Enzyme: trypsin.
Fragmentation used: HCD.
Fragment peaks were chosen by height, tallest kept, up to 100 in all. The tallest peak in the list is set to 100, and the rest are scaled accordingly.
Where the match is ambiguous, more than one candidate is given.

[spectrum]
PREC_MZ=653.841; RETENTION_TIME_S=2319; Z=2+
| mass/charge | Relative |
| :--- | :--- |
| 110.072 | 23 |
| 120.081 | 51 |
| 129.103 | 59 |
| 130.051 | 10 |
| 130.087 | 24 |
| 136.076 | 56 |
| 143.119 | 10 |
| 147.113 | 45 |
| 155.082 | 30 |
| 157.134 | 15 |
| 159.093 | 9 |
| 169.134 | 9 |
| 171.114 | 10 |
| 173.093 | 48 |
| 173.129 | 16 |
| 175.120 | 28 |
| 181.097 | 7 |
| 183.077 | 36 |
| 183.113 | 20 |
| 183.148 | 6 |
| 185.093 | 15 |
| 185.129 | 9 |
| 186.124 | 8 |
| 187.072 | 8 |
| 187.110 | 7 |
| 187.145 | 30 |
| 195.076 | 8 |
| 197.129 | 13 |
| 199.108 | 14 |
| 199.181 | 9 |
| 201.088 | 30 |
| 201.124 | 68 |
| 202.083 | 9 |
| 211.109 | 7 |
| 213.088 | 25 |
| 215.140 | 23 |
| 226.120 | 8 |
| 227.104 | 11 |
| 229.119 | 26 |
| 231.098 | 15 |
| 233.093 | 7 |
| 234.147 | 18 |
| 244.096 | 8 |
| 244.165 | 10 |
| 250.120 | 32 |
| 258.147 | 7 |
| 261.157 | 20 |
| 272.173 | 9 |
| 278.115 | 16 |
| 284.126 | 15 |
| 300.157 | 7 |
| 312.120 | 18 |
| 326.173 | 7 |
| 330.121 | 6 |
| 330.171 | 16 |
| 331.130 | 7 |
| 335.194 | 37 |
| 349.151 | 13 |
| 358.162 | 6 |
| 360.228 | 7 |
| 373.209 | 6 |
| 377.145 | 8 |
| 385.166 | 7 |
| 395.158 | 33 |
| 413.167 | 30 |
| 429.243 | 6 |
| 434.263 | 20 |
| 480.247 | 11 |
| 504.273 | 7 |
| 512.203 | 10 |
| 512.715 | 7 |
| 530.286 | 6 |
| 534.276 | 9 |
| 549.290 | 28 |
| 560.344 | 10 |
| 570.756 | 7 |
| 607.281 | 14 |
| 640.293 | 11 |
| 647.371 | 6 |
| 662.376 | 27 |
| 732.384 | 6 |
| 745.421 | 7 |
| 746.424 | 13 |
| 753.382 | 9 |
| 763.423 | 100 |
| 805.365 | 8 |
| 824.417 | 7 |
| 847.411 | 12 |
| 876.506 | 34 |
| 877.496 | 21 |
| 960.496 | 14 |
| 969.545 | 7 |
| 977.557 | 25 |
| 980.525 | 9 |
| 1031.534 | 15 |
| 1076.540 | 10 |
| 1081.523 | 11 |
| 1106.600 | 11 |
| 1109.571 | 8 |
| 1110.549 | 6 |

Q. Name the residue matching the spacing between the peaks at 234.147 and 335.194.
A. Delta = 101.047; match: threonine (T) (residue mass 101.048).

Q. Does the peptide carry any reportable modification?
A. No, none.

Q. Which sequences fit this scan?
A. EAETITLDVTSK - firm, 99%

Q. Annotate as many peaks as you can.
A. 763.423 y7+; 129.103 y1-H2O+; 173.093 a2+; 147.113 y1+; 335.194 y3+; 183.077 b2-H2O+; 876.506 y8+; 413.167 b4-H2O+; 201.088 b2+; 549.290 y5+; 662.376 y6+; 977.557 y9+; 130.087 y1-NH3+; 434.263 y4+; 234.147 y2+; 312.120 b3-H2O+; 1106.600 y10+; 373.209 y7-H2O++
Another precursor seems to contribute: EVSNEWSLVNK (2+, m/z 652.83): 229.119 b2+; 261.157 y2+; 360.228 y3+; 560.344 y5+; 746.424 y6+; 1076.540 y9+